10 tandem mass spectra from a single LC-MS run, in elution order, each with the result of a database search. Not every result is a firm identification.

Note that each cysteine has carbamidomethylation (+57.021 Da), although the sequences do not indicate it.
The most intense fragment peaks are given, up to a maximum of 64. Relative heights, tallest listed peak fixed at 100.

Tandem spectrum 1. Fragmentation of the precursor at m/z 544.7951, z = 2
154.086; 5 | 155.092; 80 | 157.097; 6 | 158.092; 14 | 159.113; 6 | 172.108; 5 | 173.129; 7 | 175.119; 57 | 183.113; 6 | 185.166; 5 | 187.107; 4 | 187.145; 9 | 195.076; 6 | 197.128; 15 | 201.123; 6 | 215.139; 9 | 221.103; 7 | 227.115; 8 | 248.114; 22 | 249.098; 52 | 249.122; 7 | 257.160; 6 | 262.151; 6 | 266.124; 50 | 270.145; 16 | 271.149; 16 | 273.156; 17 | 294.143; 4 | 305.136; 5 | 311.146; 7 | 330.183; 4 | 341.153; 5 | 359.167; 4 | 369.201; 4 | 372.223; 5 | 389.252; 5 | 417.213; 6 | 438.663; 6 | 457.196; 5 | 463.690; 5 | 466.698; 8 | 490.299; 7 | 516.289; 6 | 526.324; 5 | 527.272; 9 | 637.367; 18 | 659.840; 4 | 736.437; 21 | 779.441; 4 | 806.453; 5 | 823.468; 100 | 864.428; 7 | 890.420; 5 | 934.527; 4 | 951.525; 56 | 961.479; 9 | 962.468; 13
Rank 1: HQSVFTVTR[Methyl] - likely, 75%
Fragment assignments:
154.086; 5 = ? | 155.092; 80 = ? | 157.097; 6 = ? | 158.092; 14 = ? | 159.113; 6 = internal SV-CO | 172.108; 5 = y1-NH3 | 173.129; 7 = internal TV-CO | 175.119; 57 = ? | 183.113; 6 = internal TV-H2O | 185.166; 5 = ? | 187.107; 4 = internal SV | 187.145; 9 = ? | 195.076; 6 = ? | 197.128; 15 = ? | 201.123; 6 = internal TV | 215.139; 9 = ? | 221.103; 7 = ? | 227.115; 8 = ? | 248.114; 22 = b2-H2O | 249.098; 52 = b2-NH3 | 249.122; 7 = internal FT | 257.160; 6 = ? | 262.151; 6 = ? | 266.124; 50 = b2 | 270.145; 16 = ? | 271.149; 16 = ? | 273.156; 17 = y2-NH3 | 294.143; 4 = ? | 305.136; 5 = ? | 311.146; 7 = ? | 330.183; 4 = ? | 341.153; 5 = ? | 359.167; 4 = ? | 369.201; 4 = ? | 372.223; 5 = y3-NH3 | 389.252; 5 = y3 | 417.213; 6 = ? | 438.663; 6 = ? | 457.196; 5 = ? | 463.690; 5 = ? | 466.698; 8 = ? | 490.299; 7 = y4 | 516.289; 6 = ? | 526.324; 5 = ? | 527.272; 9 = ? | 637.367; 18 = y5 | 659.840; 4 = ? | 736.437; 21 = y6 | 779.441; 4 = ? | 806.453; 5 = ? | 823.468; 100 = y7 | 864.428; 7 = ? | 890.420; 5 = ? | 934.527; 4 = ? | 951.525; 56 = y8 | 961.479; 9 = ? | 962.468; 13 = ?

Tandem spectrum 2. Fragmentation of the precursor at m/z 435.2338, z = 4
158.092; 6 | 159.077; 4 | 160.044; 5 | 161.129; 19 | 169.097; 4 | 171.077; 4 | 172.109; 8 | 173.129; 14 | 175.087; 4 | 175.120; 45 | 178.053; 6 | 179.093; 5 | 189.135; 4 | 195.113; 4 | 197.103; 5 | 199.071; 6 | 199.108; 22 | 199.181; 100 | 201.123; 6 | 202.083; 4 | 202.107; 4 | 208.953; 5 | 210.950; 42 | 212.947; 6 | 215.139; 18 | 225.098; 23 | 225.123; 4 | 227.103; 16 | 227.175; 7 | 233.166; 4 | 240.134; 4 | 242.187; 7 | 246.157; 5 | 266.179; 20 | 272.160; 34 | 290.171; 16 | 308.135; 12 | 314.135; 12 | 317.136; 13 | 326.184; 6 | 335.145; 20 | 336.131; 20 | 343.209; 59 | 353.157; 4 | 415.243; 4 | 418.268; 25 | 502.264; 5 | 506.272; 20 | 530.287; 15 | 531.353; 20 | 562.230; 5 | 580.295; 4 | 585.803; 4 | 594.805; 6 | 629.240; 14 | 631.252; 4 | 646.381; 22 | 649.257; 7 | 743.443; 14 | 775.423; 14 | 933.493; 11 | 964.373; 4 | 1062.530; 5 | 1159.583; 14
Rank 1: LIQSHPESAEDLKE[Methyl]K - likely, 65% / LIQSHPESAEDLKEK[Methyl] - long shot, 25%
Fragment assignments (first sequence):
158.092; 6 = ? | 159.077; 4 = ? | 160.044; 5 = ? | 161.129; 19 = ? | 169.097; 4 = ? | 171.077; 4 = ? | 172.109; 8 = ? | 173.129; 14 = ? | 175.087; 4 = ? | 175.120; 45 = ? | 178.053; 6 = ? | 179.093; 5 = ? | 189.135; 4 = ? | 195.113; 4 = ? | 197.103; 5 = ? | 199.071; 6 = ? | 199.108; 22 = ? | 199.181; 100 = a2 | 201.123; 6 = y3-NH3^2+ | 202.083; 4 = ? | 202.107; 4 = ? | 208.953; 5 = ? | 210.950; 42 = ? | 212.947; 6 = ? | 215.139; 18 = ? | 225.098; 23 = ? | 225.123; 4 = ? | 227.103; 16 = ? | 227.175; 7 = b2 | 233.166; 4 = ? | 240.134; 4 = ? | 242.187; 7 = ? | 246.157; 5 = ? | 266.179; 20 = y4^2+ | 272.160; 34 = y2-H2O | 290.171; 16 = y2 | 308.135; 12 = ? | 314.135; 12 = internal PES | 317.136; 13 = ? | 326.184; 6 = ? | 335.145; 20 = internal QSH-H2O | 336.131; 20 = ? | 343.209; 59 = ? | 353.157; 4 = internal QSH | 415.243; 4 = ? | 418.268; 25 = y3 | 502.264; 5 = ? | 506.272; 20 = ? | 530.287; 15 = ? | 531.353; 20 = y4 | 562.230; 5 = ? | 580.295; 4 = y10^2+ | 585.803; 4 = ? | 594.805; 6 = ? | 629.240; 14 = internal PESAED | 631.252; 4 = ? | 646.381; 22 = y5 | 649.257; 7 = ? | 743.443; 14 = ? | 775.423; 14 = y6 | 933.493; 11 = y8 | 964.373; 4 = ? | 1062.530; 5 = y9 | 1159.583; 14 = y10

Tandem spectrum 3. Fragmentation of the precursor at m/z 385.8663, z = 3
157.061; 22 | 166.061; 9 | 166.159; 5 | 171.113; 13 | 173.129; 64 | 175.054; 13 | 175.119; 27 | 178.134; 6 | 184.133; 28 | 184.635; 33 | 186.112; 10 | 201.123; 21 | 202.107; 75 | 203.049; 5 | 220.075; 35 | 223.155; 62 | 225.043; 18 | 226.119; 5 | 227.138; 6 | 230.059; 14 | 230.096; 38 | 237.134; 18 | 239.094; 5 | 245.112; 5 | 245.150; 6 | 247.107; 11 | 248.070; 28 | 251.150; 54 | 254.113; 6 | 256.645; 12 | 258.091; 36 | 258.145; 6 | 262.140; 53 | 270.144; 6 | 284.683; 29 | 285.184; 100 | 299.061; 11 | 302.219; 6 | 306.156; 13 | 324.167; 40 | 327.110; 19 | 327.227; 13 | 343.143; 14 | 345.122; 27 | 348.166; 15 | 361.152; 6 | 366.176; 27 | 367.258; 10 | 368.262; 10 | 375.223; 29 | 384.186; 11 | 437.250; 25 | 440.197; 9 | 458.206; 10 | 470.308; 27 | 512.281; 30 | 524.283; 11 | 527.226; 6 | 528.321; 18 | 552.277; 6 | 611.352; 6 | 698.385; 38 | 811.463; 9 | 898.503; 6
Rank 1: PCSLSVHIDK - near certain, 99%
Share of listed intensity explained: 34%; Backbone bonds with an ion: 7 of 9
Fragment assignments:
157.061; 22 = ? | 166.061; 9 = ? | 166.159; 5 = ? | 171.113; 13 = ? | 173.129; 64 = ? | 175.054; 13 = ? | 175.119; 27 = ? | 178.134; 6 = ? | 184.133; 28 = ? | 184.635; 33 = ? | 186.112; 10 = ? | 201.123; 21 = ? | 202.107; 75 = ? | 203.049; 5 = ? | 220.075; 35 = ? | 223.155; 62 = ? | 225.043; 18 = ? | 226.119; 5 = ? | 227.138; 6 = ? | 230.059; 14 = ? | 230.096; 38 = a2 | 237.134; 18 = ? | 239.094; 5 = ? | 245.112; 5 = y2-NH3 | 245.150; 6 = ? | 247.107; 11 = ? | 248.070; 28 = ? | 251.150; 54 = ? | 254.113; 6 = ? | 256.645; 12 = y4^2+ | 258.091; 36 = b2 | 258.145; 6 = ? | 262.140; 53 = y2 | 270.144; 6 = ? | 284.683; 29 = ? | 285.184; 100 = ? | 299.061; 11 = ? | 302.219; 6 = ? | 306.156; 13 = internal SVH-H2O | 324.167; 40 = internal SVH | 327.110; 19 = b3-H2O | 327.227; 13 = ? | 343.143; 14 = internal CSL-H2O | 345.122; 27 = b3 | 348.166; 15 = ? | 361.152; 6 = internal CSL | 366.176; 27 = internal HID | 367.258; 10 = ? | 368.262; 10 = ? | 375.223; 29 = y3 | 384.186; 11 = ? | 437.250; 25 = internal LSVH | 440.197; 9 = b4-H2O | 458.206; 10 = b4 | 470.308; 27 = ? | 512.281; 30 = y4 | 524.283; 11 = ? | 527.226; 6 = b5-H2O | 528.321; 18 = ? | 552.277; 6 = ? | 611.352; 6 = y5 | 698.385; 38 = y6 | 811.463; 9 = y7 | 898.503; 6 = y8

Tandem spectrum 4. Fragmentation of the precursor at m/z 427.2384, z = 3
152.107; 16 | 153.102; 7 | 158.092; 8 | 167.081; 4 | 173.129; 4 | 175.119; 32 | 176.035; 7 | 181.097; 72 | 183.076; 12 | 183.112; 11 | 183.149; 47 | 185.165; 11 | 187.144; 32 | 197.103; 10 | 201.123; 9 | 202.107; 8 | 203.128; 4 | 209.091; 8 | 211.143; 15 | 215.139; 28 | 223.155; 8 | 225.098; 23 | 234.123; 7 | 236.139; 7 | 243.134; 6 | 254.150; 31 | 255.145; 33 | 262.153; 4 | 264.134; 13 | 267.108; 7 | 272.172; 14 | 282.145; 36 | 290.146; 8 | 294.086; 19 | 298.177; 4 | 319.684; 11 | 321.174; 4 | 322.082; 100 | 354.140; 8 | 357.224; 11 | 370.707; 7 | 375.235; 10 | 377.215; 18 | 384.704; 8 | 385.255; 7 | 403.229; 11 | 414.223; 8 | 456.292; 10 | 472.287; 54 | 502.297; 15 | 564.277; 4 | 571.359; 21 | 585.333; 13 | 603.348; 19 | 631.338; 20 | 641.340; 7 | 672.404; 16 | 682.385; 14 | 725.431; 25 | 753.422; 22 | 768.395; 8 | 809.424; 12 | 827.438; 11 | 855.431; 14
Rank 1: [Formyl]-LTPLSHEVISR - likely, 65% / LTPLSHEVIS[Formyl]R - long shot, 15%
Fragment assignments (first sequence):
152.107; 16 = ? | 153.102; 7 = ? | 158.092; 8 = y1-NH3 | 167.081; 4 = ? | 173.129; 4 = ? | 175.119; 32 = y1 | 176.035; 7 = ? | 181.097; 72 = ? | 183.076; 12 = ? | 183.112; 11 = ? | 183.149; 47 = ? | 185.165; 11 = ? | 187.144; 32 = ? | 197.103; 10 = ? | 201.123; 9 = ? | 202.107; 8 = ? | 203.128; 4 = ? | 209.091; 8 = ? | 211.143; 15 = ? | 215.139; 28 = a2 | 223.155; 8 = ? | 225.098; 23 = ? | 234.123; 7 = ? | 236.139; 7 = ? | 243.134; 6 = b2 | 254.150; 31 = ? | 255.145; 33 = ? | 262.153; 4 = y2 | 264.134; 13 = ? | 267.108; 7 = ? | 272.172; 14 = ? | 282.145; 36 = ? | 290.146; 8 = ? | 294.086; 19 = ? | 298.177; 4 = ? | 319.684; 11 = ? | 321.174; 4 = ? | 322.082; 100 = ? | 354.140; 8 = ? | 357.224; 11 = y3-H2O | 370.707; 7 = y6^2+ | 375.235; 10 = y3 | 377.215; 18 = ? | 384.704; 8 = ? | 385.255; 7 = ? | 403.229; 11 = ? | 414.223; 8 = y7^2+ | 456.292; 10 = y4-H2O | 472.287; 54 = ? | 502.297; 15 = ? | 564.277; 4 = ? | 571.359; 21 = ? | 585.333; 13 = y5-H2O | 603.348; 19 = y5 | 631.338; 20 = ? | 641.340; 7 = ? | 672.404; 16 = ? | 682.385; 14 = ? | 725.431; 25 = ? | 753.422; 22 = ? | 768.395; 8 = ? | 809.424; 12 = y7-H2O | 827.438; 11 = y7 | 855.431; 14 = ?

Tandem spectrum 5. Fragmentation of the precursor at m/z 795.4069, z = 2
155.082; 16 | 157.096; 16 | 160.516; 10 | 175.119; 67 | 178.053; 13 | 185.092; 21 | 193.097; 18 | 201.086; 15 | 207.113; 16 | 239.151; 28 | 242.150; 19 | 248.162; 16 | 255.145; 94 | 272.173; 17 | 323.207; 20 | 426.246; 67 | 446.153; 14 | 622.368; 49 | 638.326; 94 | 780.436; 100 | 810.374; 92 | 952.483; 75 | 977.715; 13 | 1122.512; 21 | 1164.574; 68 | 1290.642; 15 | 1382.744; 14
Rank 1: [Formyl]-AAVRPDGDSAPGPVPR - toss-up, 40%
Fragment assignments:
155.082; 16 = internal PG | 157.096; 16 = ? | 160.516; 10 = ? | 175.119; 67 = y1 | 178.053; 13 = ? | 185.092; 21 = ? | 193.097; 18 = ? | 201.086; 15 = ? | 207.113; 16 = ? | 239.151; 28 = ? | 242.150; 19 = a3 | 248.162; 16 = ? | 255.145; 94 = y2-NH3 | 272.173; 17 = y2 | 323.207; 20 = ? | 426.246; 67 = b4 | 446.153; 14 = ? | 622.368; 49 = y6 | 638.326; 94 = b6 | 780.436; 100 = y8 | 810.374; 92 = b8 | 952.483; 75 = y10 | 977.715; 13 = ? | 1122.512; 21 = b12 | 1164.574; 68 = y12 | 1290.642; 15 = ? | 1382.744; 14 = ?

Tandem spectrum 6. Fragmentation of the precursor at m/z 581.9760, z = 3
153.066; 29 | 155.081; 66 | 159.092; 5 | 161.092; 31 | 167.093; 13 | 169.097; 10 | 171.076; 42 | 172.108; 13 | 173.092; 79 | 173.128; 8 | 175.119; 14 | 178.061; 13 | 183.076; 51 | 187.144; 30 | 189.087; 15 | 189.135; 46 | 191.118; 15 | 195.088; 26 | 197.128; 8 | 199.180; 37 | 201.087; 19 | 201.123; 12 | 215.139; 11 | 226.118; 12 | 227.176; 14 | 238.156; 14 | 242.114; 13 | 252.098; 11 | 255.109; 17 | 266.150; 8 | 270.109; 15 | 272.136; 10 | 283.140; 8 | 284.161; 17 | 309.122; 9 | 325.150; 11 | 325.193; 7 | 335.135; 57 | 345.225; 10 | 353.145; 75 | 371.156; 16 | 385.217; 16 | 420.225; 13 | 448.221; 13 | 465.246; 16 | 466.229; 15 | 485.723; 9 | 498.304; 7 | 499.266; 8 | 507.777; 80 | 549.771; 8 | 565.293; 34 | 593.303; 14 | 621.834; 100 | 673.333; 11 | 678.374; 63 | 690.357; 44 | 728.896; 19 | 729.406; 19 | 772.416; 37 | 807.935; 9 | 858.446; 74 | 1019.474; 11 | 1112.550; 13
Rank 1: EASTLIDRPAPQFER[Methyl] - likely, 75% / EASTLIDRPAPQFE[Methyl]R - long shot, 10%
Fragment assignments (first sequence):
153.066; 29 = ? | 155.081; 66 = ? | 159.092; 5 = ? | 161.092; 31 = internal ST-CO | 167.093; 13 = ? | 169.097; 10 = internal PA | 171.076; 42 = internal ST-H2O | 172.108; 13 = y1-NH3 | 173.092; 79 = a2 | 173.128; 8 = ? | 175.119; 14 = ? | 178.061; 13 = ? | 183.076; 51 = b2-H2O | 187.144; 30 = internal TL-CO | 189.087; 15 = internal ST | 189.135; 46 = y1 | 191.118; 15 = ? | 195.088; 26 = ? | 197.128; 8 = internal TL-H2O | 199.180; 37 = internal LI-CO | 201.087; 19 = b2 | 201.123; 12 = ? | 215.139; 11 = internal TL | 226.118; 12 = internal PQ | 227.176; 14 = internal LI | 238.156; 14 = ? | 242.114; 13 = ? | 252.098; 11 = ? | 255.109; 17 = ? | 266.150; 8 = internal PAP | 270.109; 15 = b3-H2O | 272.136; 10 = internal DR | 283.140; 8 = ? | 284.161; 17 = ? | 309.122; 9 = ? | 325.150; 11 = ? | 325.193; 7 = ? | 335.135; 57 = ? | 345.225; 10 = ? | 353.145; 75 = ? | 371.156; 16 = b4-H2O | 385.217; 16 = internal IDR | 420.225; 13 = ? | 448.221; 13 = y3-NH3 | 465.246; 16 = y3 | 466.229; 15 = ? | 485.723; 9 = ? | 498.304; 7 = internal LIDR | 499.266; 8 = y8-NH3^2+ | 507.777; 80 = y8^2+ | 549.771; 8 = ? | 565.293; 34 = y9^2+ | 593.303; 14 = y4 | 621.834; 100 = y10^2+ | 673.333; 11 = y5-NH3 | 678.374; 63 = y11^2+ | 690.357; 44 = y5 | 728.896; 19 = y12^2+ | 729.406; 19 = ? | 772.416; 37 = y13^2+ | 807.935; 9 = y14^2+ | 858.446; 74 = y7 | 1019.474; 11 = ? | 1112.550; 13 = y9-NH3

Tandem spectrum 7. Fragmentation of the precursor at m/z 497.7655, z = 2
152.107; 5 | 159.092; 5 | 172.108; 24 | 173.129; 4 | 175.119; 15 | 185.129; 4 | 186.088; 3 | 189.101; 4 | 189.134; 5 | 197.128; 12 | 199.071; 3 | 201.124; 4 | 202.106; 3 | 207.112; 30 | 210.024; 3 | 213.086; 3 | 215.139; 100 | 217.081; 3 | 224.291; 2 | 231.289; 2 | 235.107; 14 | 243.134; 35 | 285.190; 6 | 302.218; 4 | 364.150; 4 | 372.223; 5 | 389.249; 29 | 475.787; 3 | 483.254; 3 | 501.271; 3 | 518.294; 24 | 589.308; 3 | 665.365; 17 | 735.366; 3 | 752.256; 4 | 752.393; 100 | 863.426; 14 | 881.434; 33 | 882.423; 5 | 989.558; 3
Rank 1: LESFESLR[Methyl] - very likely, 90%
Share of listed intensity explained: 85%; Backbone bonds with an ion: 7 of 7
Fragment assignments:
152.107; 5 = ? | 159.092; 5 = ? | 172.108; 24 = y1-NH3 | 173.129; 4 = internal SL-CO | 175.119; 15 = ? | 185.129; 4 = ? | 186.088; 3 = ? | 189.101; 4 = ? | 189.134; 5 = y1 | 197.128; 12 = ? | 199.071; 3 = internal ES-H2O | 201.124; 4 = internal SL | 202.106; 3 = ? | 207.112; 30 = internal SF-CO | 210.024; 3 = ? | 213.086; 3 = ? | 215.139; 100 = a2 | 217.081; 3 = internal ES | 224.291; 2 = ? | 231.289; 2 = ? | 235.107; 14 = internal SF | 243.134; 35 = b2 | 285.190; 6 = y2-NH3 | 302.218; 4 = y2 | 364.150; 4 = internal ESF | 372.223; 5 = y3-NH3 | 389.249; 29 = y3 | 475.787; 3 = ? | 483.254; 3 = ? | 501.271; 3 = y4-NH3 | 518.294; 24 = y4 | 589.308; 3 = ? | 665.365; 17 = y5 | 735.366; 3 = y6-NH3 | 752.256; 4 = ? | 752.393; 100 = y6 | 863.426; 14 = y7-H2O | 881.434; 33 = y7 | 882.423; 5 = ? | 989.558; 3 = ?

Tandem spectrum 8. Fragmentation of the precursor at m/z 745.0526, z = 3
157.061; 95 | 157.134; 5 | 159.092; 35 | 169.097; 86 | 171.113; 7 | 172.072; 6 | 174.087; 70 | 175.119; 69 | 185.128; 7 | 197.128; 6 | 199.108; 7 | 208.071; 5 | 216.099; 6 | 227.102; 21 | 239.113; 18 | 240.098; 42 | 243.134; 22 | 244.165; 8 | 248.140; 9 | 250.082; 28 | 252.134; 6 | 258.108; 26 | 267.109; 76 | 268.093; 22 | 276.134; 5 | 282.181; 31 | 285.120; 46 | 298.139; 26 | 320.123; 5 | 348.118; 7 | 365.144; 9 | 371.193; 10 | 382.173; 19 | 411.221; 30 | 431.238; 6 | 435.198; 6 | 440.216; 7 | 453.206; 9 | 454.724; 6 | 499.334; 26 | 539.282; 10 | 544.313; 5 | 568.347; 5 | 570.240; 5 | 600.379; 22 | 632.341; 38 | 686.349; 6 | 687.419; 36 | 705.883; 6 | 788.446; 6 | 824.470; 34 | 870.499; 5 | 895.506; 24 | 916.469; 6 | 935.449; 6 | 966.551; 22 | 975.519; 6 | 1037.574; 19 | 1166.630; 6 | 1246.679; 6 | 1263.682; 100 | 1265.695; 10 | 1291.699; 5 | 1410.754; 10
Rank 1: [Formyl]-QQPALEQFPEAAAHSTPVKR - very likely, 90%
Share of listed intensity explained: 80%; Backbone bonds with an ion: 15 of 19
Fragment assignments:
157.061; 95 = b1 | 157.134; 5 = internal AL-CO | 159.092; 35 = ? | 169.097; 86 = internal PA | 171.113; 7 = internal TP-CO | 172.072; 6 = ? | 174.087; 70 = ? | 175.119; 69 = y1 | 185.128; 7 = internal AL | 197.128; 6 = internal PV | 199.108; 7 = internal TP | 208.071; 5 = ? | 216.099; 6 = ? | 227.102; 21 = internal PE | 239.113; 18 = ? | 240.098; 42 = internal EQ-H2O | 243.134; 22 = internal LE | 244.165; 8 = ? | 248.140; 9 = internal QF-CO | 250.082; 28 = ? | 252.134; 6 = ? | 258.108; 26 = internal EQ | 267.109; 76 = b2-H2O | 268.093; 22 = b2-NH3 | 276.134; 5 = internal QF | 282.181; 31 = internal PAL | 285.120; 46 = b2 | 298.139; 26 = internal PEA | 320.123; 5 = ? | 348.118; 7 = ? | 365.144; 9 = b3-NH3 | 371.193; 10 = internal LEQ | 382.173; 19 = b3 | 411.221; 30 = internal PALE | 431.238; 6 = ? | 435.198; 6 = b4-H2O | 440.216; 7 = internal PEAAA | 453.206; 9 = b4 | 454.724; 6 = ? | 499.334; 26 = y4 | 539.282; 10 = internal PALEQ | 544.313; 5 = ? | 568.347; 5 = ? | 570.240; 5 = ? | 600.379; 22 = y5 | 632.341; 38 = y12^2+ | 686.349; 6 = internal PALEQF | 687.419; 36 = y6 | 705.883; 6 = y13^2+ | 788.446; 6 = ? | 824.470; 34 = y7 | 870.499; 5 = ? | 895.506; 24 = y8 | 916.469; 6 = ? | 935.449; 6 = ? | 966.551; 22 = y9 | 975.519; 6 = ? | 1037.574; 19 = y10 | 1166.630; 6 = y11 | 1246.679; 6 = ? | 1263.682; 100 = y12 | 1265.695; 10 = ? | 1291.699; 5 = ? | 1410.754; 10 = y13

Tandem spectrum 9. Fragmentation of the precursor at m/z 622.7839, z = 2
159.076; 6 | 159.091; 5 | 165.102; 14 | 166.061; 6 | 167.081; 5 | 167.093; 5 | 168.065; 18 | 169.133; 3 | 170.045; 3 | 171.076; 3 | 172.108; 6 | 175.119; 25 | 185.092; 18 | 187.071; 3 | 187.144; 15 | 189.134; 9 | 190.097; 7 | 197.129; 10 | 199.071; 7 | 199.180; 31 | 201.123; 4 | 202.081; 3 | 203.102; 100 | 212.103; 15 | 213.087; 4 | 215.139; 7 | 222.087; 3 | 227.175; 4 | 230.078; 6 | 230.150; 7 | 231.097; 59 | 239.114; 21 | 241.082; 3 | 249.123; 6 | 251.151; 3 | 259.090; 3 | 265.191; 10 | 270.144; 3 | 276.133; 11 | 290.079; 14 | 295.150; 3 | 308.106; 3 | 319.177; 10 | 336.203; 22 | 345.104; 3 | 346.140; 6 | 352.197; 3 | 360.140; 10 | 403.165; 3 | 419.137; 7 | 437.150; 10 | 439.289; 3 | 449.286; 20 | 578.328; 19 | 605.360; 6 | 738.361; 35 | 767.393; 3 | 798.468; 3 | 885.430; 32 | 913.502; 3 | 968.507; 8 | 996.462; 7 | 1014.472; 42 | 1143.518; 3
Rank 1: TEEFCEIFR[Methyl] - very likely, 90%
Share of listed intensity explained: 56%; Backbone bonds with an ion: 8 of 8
Fragment assignments:
159.076; 6 = ? | 159.091; 5 = ? | 165.102; 14 = ? | 166.061; 6 = ? | 167.081; 5 = ? | 167.093; 5 = ? | 168.065; 18 = ? | 169.133; 3 = ? | 170.045; 3 = ? | 171.076; 3 = ? | 172.108; 6 = y1-NH3 | 175.119; 25 = ? | 185.092; 18 = ? | 187.071; 3 = ? | 187.144; 15 = ? | 189.134; 9 = y1 | 190.097; 7 = ? | 197.129; 10 = ? | 199.071; 7 = ? | 199.180; 31 = ? | 201.123; 4 = ? | 202.081; 3 = ? | 203.102; 100 = a2 | 212.103; 15 = ? | 213.087; 4 = b2-H2O | 215.139; 7 = ? | 222.087; 3 = ? | 227.175; 4 = ? | 230.078; 6 = ? | 230.150; 7 = ? | 231.097; 59 = b2 | 239.114; 21 = ? | 241.082; 3 = internal EE-H2O | 249.123; 6 = ? | 251.151; 3 = ? | 259.090; 3 = internal EE | 265.191; 10 = ? | 270.144; 3 = ? | 276.133; 11 = ? | 290.079; 14 = internal CE | 295.150; 3 = ? | 308.106; 3 = internal FC | 319.177; 10 = y2-NH3 | 336.203; 22 = y2 | 345.104; 3 = ? | 346.140; 6 = ? | 352.197; 3 = ? | 360.140; 10 = b3 | 403.165; 3 = internal CEI | 419.137; 7 = internal EFC-H2O | 437.150; 10 = internal EFC | 439.289; 3 = ? | 449.286; 20 = y3 | 578.328; 19 = y4 | 605.360; 6 = ? | 738.361; 35 = y5 | 767.393; 3 = ? | 798.468; 3 = ? | 885.430; 32 = y6 | 913.502; 3 = ? | 968.507; 8 = ? | 996.462; 7 = y7-H2O | 1014.472; 42 = y7 | 1143.518; 3 = y8

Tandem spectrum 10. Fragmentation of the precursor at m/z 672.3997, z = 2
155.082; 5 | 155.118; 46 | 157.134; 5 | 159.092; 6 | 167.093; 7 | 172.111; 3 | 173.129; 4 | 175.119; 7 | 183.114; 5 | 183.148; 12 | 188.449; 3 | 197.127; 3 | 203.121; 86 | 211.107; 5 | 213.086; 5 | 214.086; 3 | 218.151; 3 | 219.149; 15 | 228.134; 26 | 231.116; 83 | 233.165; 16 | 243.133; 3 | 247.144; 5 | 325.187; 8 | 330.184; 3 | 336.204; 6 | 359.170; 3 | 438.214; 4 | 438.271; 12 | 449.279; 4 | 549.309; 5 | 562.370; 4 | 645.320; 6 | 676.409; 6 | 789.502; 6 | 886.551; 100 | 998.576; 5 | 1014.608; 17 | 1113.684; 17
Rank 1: VMVQPINLIFR[Methyl] - likely, 70%
Fragment assignments:
155.082; 5 = ? | 155.118; 46 = ? | 157.134; 5 = ? | 159.092; 6 = ? | 167.093; 7 = ? | 172.111; 3 = y1-NH3 | 173.129; 4 = ? | 175.119; 7 = ? | 183.114; 5 = ? | 183.148; 12 = ? | 188.449; 3 = ? | 197.127; 3 = ? | 203.121; 86 = a2 | 211.107; 5 = ? | 213.086; 5 = ? | 214.086; 3 = ? | 218.151; 3 = ? | 219.149; 15 = ? | 228.134; 26 = internal VQ | 231.116; 83 = b2 | 233.165; 16 = ? | 243.133; 3 = ? | 247.144; 5 = ? | 325.187; 8 = internal VQP | 330.184; 3 = b3 | 336.204; 6 = y2 | 359.170; 3 = ? | 438.214; 4 = ? | 438.271; 12 = internal VQPI | 449.279; 4 = y3 | 549.309; 5 = ? | 562.370; 4 = y4 | 645.320; 6 = ? | 676.409; 6 = y5 | 789.502; 6 = y6 | 886.551; 100 = y7 | 998.576; 5 = ? | 1014.608; 17 = y8 | 1113.684; 17 = y9

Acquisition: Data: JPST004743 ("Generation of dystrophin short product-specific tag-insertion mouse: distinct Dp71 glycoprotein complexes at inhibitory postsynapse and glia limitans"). This one is from Mus musculus. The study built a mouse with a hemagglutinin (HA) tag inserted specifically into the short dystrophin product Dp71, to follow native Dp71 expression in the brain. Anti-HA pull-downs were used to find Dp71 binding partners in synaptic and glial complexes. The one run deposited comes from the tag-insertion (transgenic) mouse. Proteolysis was carried out with trypsin. Spectra from Q Exactive, fragmentation method HCD.